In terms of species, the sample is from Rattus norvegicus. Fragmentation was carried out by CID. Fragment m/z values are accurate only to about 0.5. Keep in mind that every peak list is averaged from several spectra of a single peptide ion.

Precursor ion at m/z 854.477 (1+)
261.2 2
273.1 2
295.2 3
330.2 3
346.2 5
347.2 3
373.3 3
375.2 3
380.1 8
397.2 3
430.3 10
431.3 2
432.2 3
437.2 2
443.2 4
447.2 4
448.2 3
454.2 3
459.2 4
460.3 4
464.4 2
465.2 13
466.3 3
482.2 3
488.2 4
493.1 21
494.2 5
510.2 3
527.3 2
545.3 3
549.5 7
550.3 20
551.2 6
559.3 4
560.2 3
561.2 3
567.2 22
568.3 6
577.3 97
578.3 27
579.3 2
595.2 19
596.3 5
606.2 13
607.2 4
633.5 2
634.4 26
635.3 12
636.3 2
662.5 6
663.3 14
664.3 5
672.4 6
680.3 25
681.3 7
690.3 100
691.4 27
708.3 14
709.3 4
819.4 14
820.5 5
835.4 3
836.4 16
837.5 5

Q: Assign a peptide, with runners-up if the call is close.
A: GYGFGLIK - very strong, 99%

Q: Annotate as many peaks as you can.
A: [(430.3, "y4+"), (577.3, "y5+"), (634.4, "y6+"), (595.2, "b6+"), (708.3, "b7+"), (690.3, "b7-H2O+"), (567.2, "a6+"), (680.3, "a7+"), (836.4, "p-H2O+"), (431.3, "y4+ 13C"), (578.3, "y5+ 13C"), (596.3, "b6+ 13C"), (635.3, "y6+ 13C"), (691.4, "b7-H2O+ 13C"), (709.3, "b7+ 13C")]

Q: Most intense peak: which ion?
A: Assignment for m/z 690.3: b7-H2O+, i.e. the first 7 residues (GYGFGLI), charge 1+ after loss of water.

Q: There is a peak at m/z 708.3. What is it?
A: That peak, m/z 708.3, is b7+: the first 7 residues (GYGFGLI), charge 1+.

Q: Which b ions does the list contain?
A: b6 and b7.